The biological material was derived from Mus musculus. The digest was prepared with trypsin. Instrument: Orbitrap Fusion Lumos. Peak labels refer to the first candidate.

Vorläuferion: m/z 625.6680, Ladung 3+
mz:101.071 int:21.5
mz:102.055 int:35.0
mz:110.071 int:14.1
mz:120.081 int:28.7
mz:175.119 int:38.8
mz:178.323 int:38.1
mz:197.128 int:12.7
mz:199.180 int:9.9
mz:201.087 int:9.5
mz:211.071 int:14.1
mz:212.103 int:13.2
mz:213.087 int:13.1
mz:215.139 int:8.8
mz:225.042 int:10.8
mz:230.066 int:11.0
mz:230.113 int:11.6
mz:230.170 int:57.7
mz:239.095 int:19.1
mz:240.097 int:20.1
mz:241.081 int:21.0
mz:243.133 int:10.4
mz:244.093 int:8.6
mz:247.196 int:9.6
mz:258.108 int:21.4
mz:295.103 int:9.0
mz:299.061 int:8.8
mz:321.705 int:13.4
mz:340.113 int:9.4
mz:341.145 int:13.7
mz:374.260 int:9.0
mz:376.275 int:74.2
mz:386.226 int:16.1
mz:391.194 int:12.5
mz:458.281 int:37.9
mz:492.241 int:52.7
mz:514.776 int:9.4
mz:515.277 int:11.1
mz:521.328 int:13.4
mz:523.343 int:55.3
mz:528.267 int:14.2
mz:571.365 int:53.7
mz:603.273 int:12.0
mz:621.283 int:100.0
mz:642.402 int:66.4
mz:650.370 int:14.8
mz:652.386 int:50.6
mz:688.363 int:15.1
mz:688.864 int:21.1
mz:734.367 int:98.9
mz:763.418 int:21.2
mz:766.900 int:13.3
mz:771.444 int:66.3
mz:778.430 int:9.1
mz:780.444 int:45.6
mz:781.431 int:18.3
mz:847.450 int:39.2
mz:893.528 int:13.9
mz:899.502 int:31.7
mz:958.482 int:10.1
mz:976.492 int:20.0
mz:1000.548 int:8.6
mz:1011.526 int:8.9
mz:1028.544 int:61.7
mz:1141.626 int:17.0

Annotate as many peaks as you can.
175.119 is y1 | 391.194 is y3 | 492.241 is y4 | 621.283 is y5 | 734.367 is y6 | 847.450 is y7 | 976.492 is y8 | 458.281 is b1 | 571.365 is b2 | 642.402 is b3 | 321.705 is b3^2+ | 771.444 is b4 | 386.226 is b4^2+ | 899.502 is b5 | 1028.544 is b6 | 514.776 is b6^2+ | 1141.626 is b7 | 603.273 is y5-18 | 958.482 is y8-18 | 1011.526 is b6-17 | 1000.548 is a6 | 201.087 is internal AE | 215.139 is internal EL-28 | 230.113 is internal EQ-28 | 240.097 is internal EQ-18 | 243.133 is internal EL | 258.108 is internal EQ | 101.071 is imm Q | 102.055 is imm E | 230.170 is whole tag | 515.277 is b6^2+ isotope

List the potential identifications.
1. [TMT6plex]-K[Succinyl]LAEQELIETSER [very likely]

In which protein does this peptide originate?
Myosin-6 (Myh6, Q02566), residues 1702 to 1714; the same sequence is also encoded elsewhere (other genes: 1).

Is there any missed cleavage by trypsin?
No, none.